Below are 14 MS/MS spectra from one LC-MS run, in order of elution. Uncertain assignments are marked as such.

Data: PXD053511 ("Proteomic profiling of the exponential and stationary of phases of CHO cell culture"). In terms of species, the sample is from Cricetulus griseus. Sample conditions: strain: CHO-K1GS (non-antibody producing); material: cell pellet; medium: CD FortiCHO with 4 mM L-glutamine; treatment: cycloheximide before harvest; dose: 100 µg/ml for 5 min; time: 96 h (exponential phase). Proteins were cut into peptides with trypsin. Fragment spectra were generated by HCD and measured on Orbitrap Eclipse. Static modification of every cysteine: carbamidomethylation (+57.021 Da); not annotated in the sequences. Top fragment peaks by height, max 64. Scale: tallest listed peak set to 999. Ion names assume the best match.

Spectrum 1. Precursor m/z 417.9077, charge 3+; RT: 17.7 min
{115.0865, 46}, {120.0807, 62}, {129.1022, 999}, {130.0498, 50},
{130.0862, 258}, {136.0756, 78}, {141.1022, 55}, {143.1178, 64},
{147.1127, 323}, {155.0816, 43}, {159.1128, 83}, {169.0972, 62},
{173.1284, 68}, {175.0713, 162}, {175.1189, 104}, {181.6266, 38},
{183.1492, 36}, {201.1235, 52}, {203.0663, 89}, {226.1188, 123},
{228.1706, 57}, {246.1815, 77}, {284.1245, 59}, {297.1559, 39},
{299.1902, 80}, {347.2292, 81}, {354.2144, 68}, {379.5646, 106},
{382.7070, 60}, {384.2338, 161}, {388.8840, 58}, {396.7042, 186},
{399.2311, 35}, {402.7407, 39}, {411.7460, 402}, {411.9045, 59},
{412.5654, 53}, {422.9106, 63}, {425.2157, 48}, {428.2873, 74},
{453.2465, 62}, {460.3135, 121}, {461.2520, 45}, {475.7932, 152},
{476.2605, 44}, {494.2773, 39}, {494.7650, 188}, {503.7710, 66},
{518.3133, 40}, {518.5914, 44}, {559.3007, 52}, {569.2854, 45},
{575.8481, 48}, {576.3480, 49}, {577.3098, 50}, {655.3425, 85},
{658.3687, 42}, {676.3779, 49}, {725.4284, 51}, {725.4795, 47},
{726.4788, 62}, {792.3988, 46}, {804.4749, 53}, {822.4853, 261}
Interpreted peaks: 129.1022 [y1-H2O]; 130.0862 [y1-NH3]; 136.0756 [imm. Y]; 147.1127 [y1]; 347.2292 [y3]; 396.7042 [b7²⁺]; 411.9045 [precursor-H2O³⁺]; 453.2465 [b8²⁺]; 460.3135 [y4]; 792.3988 [b7]
Suggested sequence: KYGREGTLLSK
How sure: 0.50
Close rivals: none of these (prob. 0.50)

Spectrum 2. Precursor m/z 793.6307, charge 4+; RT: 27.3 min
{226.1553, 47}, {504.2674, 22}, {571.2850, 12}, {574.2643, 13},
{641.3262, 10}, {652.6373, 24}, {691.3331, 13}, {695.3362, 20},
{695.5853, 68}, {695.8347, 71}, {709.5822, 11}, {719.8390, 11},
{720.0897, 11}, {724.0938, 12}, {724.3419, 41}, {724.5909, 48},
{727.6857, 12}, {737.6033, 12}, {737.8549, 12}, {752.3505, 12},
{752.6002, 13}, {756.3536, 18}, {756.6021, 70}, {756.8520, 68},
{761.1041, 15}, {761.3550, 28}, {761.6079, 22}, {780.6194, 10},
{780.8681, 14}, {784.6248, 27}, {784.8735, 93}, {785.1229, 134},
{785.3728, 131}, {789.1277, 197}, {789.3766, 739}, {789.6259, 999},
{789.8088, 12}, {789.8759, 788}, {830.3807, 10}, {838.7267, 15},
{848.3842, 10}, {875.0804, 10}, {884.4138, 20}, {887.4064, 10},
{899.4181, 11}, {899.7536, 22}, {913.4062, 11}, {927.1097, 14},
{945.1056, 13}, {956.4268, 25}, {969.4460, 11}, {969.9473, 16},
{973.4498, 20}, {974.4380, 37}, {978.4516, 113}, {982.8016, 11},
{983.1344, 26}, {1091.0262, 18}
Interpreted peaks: 504.2674 [y4]; 571.2850 [y9²⁺]; 574.2643 [b5-NH3]; 641.3262 [y5]; 652.6373 [y17³⁺]; 695.3362 [y18³⁺]; 727.6857 [y19³⁺]; 789.1277 [precursor-H2O⁴⁺]; 789.3766 [precursor-NH3⁴⁺]; 789.6259 [precursor-NH3⁴⁺ iso1]; 789.8759 [precursor-NH3⁴⁺ iso2]; 830.3807 [b7-NH3]; 887.4064 [b8-NH3]; 899.4181 [y24³⁺]; 899.7536 [y24³⁺ iso1]; 945.1056 [y25³⁺]; 969.4460 [y17-H2O²⁺]; 969.9473 [y17-NH3²⁺]; 973.4498 [b9-H2O]; 974.4380 [b9-NH3]; 978.4516 [y17²⁺]; 982.8016 [y26³⁺]; 983.1344 [y26³⁺ iso1]; 1091.0262 [y19²⁺]
Suggested sequence: QPLHDQQGSPKPGEESLSDRESQHKDEL
How sure: 0.90
Molecular formula: C131H207N41O51; Precursor mass error: +2.3 ppm; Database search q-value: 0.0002

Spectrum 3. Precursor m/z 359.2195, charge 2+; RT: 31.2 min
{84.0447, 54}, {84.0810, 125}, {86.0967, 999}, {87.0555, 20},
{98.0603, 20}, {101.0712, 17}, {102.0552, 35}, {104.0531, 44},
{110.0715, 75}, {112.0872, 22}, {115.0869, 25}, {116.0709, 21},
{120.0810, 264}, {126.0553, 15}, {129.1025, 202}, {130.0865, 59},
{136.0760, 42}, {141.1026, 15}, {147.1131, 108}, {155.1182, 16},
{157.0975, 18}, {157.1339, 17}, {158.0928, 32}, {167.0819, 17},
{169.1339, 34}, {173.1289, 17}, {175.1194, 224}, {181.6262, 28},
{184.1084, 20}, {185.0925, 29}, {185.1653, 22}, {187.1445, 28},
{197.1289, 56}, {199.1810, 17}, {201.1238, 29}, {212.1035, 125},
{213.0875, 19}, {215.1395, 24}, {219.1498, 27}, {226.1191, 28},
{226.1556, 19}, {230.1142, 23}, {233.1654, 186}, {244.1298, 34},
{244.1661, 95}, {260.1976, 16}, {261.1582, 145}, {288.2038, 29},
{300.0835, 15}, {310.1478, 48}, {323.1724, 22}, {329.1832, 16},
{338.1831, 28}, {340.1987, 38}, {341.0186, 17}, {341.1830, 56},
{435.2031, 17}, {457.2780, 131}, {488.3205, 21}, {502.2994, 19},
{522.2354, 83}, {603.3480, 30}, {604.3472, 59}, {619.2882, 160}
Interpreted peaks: no ion series assigned
Suggested sequence: unknown

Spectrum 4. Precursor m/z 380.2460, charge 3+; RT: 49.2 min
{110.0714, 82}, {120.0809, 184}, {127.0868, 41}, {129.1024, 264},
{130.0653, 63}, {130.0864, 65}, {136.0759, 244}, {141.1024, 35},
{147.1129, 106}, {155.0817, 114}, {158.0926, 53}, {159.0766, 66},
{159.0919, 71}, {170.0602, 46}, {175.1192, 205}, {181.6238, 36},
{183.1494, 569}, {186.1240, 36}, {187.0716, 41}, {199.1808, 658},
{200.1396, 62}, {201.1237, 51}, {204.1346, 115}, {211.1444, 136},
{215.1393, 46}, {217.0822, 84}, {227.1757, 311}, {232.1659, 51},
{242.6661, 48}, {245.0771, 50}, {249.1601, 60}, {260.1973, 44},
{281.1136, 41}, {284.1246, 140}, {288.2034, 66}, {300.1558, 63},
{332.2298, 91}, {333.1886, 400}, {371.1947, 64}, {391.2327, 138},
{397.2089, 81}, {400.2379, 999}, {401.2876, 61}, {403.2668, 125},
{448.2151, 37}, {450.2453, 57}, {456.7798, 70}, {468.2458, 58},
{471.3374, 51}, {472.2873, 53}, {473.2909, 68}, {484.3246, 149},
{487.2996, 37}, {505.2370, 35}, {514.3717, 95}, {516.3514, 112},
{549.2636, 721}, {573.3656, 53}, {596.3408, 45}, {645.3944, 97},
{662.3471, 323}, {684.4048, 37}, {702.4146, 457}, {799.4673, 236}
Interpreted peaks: 129.1024 [y1-H2O]; 130.0864 [y1-NH3]; 147.1129 [y1]; 159.0919 [imm. W]; 199.1808 [a2]; 227.1757 [b2]; 333.1886 [y2]; 400.2379 [y6²⁺]; 456.7798 [y7²⁺]; 596.3408 [int RPRW]; 799.4673 [y6]
Suggested sequence: LIIGRPRWK
How sure: 0.40
Close rivals: none of these (prob. 0.60)

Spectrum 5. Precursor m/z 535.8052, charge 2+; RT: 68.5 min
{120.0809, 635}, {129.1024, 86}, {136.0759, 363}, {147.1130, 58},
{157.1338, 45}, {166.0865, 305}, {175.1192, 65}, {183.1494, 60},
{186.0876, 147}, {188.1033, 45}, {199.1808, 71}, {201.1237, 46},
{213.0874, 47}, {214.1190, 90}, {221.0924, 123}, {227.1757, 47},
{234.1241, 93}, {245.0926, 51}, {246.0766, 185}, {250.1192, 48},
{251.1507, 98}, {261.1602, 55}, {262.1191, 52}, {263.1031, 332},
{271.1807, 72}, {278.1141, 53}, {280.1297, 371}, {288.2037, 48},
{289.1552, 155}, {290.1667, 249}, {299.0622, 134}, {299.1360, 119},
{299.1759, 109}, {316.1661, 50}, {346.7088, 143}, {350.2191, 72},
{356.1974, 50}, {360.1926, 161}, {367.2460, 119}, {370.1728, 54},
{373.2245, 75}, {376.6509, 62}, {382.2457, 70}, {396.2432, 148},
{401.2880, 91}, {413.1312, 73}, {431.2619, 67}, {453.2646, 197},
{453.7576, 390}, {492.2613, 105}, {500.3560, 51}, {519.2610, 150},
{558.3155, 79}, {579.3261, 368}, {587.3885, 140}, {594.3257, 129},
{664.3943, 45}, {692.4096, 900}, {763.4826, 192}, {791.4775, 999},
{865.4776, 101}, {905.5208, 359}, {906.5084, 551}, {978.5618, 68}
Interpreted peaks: no ion series assigned
Suggested sequence: unknown

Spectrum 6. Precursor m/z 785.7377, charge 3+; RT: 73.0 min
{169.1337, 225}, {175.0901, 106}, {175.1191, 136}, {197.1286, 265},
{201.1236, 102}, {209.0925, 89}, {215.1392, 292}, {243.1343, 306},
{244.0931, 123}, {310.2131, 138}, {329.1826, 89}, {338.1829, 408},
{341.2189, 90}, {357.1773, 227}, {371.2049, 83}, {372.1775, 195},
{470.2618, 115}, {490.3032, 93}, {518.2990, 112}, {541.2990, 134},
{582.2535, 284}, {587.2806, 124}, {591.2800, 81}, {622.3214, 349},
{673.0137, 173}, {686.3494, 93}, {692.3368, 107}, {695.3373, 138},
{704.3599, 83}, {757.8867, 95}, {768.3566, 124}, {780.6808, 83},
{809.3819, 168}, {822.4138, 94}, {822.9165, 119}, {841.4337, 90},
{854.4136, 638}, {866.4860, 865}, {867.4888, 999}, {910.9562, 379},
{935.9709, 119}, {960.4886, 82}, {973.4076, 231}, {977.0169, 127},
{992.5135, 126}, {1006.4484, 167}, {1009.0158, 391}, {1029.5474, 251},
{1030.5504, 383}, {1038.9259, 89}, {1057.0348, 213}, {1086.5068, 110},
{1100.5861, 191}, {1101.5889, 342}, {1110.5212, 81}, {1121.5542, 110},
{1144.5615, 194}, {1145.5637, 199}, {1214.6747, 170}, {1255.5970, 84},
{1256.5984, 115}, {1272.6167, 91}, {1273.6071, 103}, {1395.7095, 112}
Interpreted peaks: no ion series assigned
Suggested sequence: no confident match
Several fragments fit a peptide of similar m/z: IEELENLLQQGGSGVTVTDHSK, 3+, precursor 785.40. Ions: 243.1343 [b2]; 371.2049 [y3]; 372.1775 [b3]; 587.2806 [y5]; 686.3494 [y6]; 841.4337 [b7]; 1144.5615 [y12]; 1272.6167 [y13]

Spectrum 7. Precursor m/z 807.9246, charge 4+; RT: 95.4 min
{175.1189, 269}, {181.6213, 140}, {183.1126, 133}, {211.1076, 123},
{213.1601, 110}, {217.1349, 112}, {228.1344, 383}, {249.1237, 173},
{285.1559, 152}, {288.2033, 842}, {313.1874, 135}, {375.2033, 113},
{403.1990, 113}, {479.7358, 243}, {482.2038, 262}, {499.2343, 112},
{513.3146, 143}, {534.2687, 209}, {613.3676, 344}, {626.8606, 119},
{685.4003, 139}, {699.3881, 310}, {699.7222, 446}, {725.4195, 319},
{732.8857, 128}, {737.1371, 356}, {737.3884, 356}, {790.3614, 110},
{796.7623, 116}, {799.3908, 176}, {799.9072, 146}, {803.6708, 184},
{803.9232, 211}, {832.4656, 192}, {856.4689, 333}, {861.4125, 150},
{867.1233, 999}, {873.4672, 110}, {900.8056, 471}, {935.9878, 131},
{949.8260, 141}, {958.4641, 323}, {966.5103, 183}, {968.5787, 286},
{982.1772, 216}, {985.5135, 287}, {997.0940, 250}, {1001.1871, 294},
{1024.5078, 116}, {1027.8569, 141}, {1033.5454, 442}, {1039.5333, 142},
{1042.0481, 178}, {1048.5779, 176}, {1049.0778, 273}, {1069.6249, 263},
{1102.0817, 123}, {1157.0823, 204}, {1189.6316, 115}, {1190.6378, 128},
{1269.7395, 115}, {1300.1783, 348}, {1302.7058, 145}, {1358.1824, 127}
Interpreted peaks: no ion series assigned
Suggested sequence: no peptide assigned

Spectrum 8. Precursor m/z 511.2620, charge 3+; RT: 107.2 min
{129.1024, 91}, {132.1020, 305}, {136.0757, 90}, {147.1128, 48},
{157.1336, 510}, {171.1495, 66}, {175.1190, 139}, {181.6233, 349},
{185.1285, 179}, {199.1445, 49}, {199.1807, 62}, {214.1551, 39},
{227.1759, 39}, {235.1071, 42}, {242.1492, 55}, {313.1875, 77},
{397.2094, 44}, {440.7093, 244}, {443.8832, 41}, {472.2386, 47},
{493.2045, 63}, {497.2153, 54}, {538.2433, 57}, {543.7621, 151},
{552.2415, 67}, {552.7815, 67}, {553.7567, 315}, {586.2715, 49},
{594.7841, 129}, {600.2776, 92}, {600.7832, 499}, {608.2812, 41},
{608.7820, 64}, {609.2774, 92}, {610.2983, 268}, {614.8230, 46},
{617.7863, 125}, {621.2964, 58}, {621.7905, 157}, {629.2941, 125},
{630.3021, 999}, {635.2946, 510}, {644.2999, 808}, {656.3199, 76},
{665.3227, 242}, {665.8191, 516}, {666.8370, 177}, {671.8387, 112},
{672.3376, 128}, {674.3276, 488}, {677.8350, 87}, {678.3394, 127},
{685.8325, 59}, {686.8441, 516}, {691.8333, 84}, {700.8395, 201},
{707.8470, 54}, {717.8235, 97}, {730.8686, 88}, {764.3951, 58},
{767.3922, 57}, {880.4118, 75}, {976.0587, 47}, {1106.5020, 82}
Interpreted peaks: no ion series assigned
Suggested sequence: unidentified

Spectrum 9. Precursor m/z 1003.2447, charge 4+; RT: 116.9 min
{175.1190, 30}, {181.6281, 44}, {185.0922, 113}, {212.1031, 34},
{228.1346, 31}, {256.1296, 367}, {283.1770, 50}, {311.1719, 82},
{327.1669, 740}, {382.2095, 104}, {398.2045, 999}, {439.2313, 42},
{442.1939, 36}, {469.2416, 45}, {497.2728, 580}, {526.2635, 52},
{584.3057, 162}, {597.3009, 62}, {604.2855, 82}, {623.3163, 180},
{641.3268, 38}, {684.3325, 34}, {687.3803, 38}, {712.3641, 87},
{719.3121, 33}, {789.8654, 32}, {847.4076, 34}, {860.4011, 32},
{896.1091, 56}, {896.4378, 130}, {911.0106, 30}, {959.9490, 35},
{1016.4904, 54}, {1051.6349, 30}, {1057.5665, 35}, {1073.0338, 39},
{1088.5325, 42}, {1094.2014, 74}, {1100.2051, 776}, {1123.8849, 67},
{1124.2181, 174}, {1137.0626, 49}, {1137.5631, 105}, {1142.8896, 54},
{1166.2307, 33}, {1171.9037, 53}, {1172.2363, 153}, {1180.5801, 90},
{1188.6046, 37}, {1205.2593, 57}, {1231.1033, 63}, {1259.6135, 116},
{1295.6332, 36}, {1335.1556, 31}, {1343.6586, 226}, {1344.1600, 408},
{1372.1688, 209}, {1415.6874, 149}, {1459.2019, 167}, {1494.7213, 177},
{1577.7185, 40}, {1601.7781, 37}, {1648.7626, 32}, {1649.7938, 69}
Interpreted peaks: no ion series assigned
Suggested sequence: no peptide assigned

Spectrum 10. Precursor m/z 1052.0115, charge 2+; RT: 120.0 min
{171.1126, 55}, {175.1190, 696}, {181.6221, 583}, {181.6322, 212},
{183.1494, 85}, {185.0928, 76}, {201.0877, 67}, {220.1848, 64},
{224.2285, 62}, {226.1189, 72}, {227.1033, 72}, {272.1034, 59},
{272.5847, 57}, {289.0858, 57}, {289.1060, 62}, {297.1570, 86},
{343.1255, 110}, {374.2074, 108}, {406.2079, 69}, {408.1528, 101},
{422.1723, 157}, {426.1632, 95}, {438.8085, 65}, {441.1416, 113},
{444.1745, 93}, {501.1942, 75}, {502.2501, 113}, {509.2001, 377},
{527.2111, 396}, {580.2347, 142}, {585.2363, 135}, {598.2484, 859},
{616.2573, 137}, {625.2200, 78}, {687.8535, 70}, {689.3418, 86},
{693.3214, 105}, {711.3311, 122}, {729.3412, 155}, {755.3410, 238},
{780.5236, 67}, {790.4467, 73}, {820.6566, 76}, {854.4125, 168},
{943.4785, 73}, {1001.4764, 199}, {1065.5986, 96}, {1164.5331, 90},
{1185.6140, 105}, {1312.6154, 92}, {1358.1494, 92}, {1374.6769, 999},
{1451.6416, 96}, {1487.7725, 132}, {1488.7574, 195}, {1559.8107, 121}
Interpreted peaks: 171.1126 [int GL]; 343.1255 [b4]; 374.2074 [int PLY]; 422.1723 [y3]; 426.1632 [b5-H2O]; 444.1745 [b5]; 527.2111 [b6-H2O]; 585.2363 [y4]; 598.2484 [b7-H2O]; 616.2573 [b7]; 687.8535 [y11²⁺]; 711.3311 [b8-H2O]; 729.3412 [b8]; 755.3410 [y6]; 854.4125 [y7]; 1001.4764 [y8]; 1164.5331 [y9]; 1374.6769 [y11]; 1487.7725 [y12]
Suggested sequence: (-17.03)-QSGSTTALPLYFVGLYCDK
How sure: 0.99
Molecular formula: C96H143N21O30S; Precursor mass error: +2.6 ppm; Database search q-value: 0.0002

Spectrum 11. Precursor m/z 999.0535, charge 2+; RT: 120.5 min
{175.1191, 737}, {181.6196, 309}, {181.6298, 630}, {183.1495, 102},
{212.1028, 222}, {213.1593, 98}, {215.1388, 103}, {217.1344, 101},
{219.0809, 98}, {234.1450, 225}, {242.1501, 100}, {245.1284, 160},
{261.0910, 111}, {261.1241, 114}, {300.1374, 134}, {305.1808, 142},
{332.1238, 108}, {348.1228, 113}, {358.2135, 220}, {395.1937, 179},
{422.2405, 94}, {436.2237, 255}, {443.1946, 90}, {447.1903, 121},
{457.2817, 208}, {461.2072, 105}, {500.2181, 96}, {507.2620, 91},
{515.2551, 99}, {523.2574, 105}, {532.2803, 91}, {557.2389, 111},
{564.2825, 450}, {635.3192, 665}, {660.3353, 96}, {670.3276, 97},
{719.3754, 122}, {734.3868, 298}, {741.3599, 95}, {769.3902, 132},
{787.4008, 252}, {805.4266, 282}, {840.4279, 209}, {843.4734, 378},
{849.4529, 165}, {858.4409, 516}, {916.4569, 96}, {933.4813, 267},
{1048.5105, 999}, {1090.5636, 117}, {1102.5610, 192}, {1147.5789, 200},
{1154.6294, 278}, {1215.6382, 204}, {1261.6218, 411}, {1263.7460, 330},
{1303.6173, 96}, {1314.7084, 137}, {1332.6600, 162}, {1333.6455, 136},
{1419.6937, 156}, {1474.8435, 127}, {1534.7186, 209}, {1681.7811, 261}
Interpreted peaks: no ion series assigned
Suggested sequence: no reliable match
Several fragments fit a peptide of similar m/z: VSMELGGLAPFIVFDSANVDQAVAGAMASK, 3+, precursor 999.17. Ions: 234.1450 [y2]; 305.1808 [y3]; 436.2237 [y4]; 447.1903 [b4]; 507.2620 [y5]; 564.2825 [y6]; 635.3192 [y7]; 734.3868 [y8]; 787.4008 [b8]; 805.4266 [y9]; 858.4409 [b9]; 933.4813 [y10]; 1048.5105 [y11]; 1102.5610 [b11]; 1147.5789 [y12]; 1215.6382 [b12]; 1261.6218 [y13]; 1314.7084 [b13]; 1332.6600 [y14]; 1419.6937 [y15]; 1534.7186 [y16]; 1681.7811 [y17]

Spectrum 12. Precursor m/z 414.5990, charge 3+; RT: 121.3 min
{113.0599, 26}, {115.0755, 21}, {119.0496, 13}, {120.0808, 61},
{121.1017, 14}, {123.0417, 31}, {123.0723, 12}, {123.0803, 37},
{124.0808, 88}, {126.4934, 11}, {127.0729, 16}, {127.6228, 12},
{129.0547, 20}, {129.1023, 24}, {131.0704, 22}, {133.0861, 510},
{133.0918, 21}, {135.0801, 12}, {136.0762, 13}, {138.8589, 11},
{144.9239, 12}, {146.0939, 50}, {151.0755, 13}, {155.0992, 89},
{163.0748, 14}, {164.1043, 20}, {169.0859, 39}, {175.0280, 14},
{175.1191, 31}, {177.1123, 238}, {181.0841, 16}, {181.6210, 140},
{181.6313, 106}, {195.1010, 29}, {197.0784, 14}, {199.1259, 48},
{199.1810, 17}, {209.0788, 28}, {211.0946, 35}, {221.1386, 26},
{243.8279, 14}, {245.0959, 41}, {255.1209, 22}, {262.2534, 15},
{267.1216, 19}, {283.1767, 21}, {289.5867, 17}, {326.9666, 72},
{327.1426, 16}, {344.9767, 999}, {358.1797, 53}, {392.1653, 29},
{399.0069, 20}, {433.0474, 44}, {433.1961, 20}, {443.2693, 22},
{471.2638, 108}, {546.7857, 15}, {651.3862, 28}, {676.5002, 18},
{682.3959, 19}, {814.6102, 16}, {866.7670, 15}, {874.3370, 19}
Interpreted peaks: no ion series assigned
Suggested sequence: not identified

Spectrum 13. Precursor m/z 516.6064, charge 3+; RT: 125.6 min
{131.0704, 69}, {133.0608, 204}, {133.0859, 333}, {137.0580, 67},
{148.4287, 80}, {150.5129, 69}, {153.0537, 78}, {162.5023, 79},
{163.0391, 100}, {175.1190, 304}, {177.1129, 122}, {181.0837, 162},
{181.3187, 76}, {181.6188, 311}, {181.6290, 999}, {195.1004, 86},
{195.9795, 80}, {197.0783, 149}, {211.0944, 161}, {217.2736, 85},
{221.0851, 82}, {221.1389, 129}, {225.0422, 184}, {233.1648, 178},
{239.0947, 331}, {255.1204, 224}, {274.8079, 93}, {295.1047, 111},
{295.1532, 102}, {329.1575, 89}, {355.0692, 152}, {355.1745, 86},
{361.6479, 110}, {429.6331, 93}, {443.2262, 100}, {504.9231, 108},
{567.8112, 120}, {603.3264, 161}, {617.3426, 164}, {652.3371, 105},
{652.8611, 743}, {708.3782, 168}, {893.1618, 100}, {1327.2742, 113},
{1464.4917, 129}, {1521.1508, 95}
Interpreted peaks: no ion series assigned
Suggested sequence: unidentified

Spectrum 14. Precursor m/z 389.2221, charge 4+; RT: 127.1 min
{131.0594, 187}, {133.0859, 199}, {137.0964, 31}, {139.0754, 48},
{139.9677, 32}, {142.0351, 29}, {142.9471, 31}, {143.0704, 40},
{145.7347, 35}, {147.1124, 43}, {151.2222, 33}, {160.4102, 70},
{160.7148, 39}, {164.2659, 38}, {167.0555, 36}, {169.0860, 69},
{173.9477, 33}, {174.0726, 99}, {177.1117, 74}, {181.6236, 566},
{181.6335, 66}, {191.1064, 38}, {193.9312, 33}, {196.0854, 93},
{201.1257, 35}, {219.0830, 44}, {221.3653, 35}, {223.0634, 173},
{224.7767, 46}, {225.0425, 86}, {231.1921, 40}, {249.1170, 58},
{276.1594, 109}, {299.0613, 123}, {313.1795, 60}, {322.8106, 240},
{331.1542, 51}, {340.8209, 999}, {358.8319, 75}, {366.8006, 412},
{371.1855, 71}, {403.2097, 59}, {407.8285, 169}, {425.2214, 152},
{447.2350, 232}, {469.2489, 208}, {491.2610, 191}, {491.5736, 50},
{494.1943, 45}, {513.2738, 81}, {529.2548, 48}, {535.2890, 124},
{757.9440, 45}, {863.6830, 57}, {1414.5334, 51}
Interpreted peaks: no ion series assigned
Suggested sequence: no confident match